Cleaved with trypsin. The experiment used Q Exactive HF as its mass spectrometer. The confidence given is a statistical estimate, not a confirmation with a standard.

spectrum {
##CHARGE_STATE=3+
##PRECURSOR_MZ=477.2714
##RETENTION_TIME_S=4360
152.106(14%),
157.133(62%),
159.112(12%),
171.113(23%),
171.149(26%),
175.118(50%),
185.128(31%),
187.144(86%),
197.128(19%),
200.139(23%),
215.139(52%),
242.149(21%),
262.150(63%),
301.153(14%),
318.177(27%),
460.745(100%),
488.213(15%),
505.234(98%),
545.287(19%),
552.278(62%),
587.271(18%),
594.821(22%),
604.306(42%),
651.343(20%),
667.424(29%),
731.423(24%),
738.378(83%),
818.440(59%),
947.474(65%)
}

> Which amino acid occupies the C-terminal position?
The residue is arginine (R).

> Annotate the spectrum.
175.118 = y1 | 262.150 = y2 | 505.234 = y4 | 604.306 = y5 | 818.440 = y7 | 947.474 = y8 | 185.128 = b2 | 488.213 = y4-NH3 | 587.271 = y5-NH3 | 157.133 = a2 | 171.113 = int AV | 187.144 = int TL-CO | 197.128 = int TL-H2O | 200.139 = int AK | 215.139 = int TL | 242.149 = int AVA

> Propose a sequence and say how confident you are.
IAVAKETLVNESR
Posterior probability: 0.99

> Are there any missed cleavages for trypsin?
missed=1; after K5.

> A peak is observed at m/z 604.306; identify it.
Ion: y5. m/z: 604.306. Corresponds to the last 5 residues (VNESR), charge 1+.

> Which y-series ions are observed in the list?
y1, y2, y4, y5, y7 and y8.

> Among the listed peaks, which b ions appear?
b2.